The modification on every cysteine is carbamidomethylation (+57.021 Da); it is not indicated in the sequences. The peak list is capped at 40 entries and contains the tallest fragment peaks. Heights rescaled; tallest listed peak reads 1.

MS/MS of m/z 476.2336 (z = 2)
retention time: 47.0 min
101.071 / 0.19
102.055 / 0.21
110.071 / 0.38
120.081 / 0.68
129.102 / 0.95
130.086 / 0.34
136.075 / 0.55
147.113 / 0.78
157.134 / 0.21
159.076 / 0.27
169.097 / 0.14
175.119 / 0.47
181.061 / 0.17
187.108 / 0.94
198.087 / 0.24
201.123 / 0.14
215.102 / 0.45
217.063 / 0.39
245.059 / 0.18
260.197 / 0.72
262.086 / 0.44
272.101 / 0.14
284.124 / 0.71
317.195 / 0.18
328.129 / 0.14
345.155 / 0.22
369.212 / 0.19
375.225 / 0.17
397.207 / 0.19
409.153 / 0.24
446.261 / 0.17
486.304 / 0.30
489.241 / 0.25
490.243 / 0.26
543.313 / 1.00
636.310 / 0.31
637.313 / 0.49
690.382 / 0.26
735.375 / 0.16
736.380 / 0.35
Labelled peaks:
- 147.113: y1 +K
- 260.197: y2 +L
- 375.225: y3 +D
- 446.261: y4 +A
- 543.313: y5 +P
- 690.382: y6 +F
- 262.086: b2 +M(ox)N
- 409.153: b3 +F
- 129.102: y1-H2O
- 130.086: y1-NH3
- 198.087: b2-CH4SO
- 245.059: b2-NH3
- 345.155: b3-CH4SO
- 284.124: int PAD
- 397.207: int PADL
- 120.081: imm F
Best hit: M(ox)NFPADLK
Confidence in the match: 99%
Mods: oxidation on M1
Calculated monoisotopic mass: 950.4532 Da
Precursor mass error: -0.5 ppm
Species: Cupriavidus metallidurans

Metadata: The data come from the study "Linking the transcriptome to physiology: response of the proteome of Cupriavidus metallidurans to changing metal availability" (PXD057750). Organism of origin: Cupriavidus metallidurans CH34. Experimental condition: medium: Tris-buffered mineral salt medium with sodium gluconate. The digest was prepared with trypsin. Precursors were fragmented using HCD; instrument: Orbitrap Exploris 480.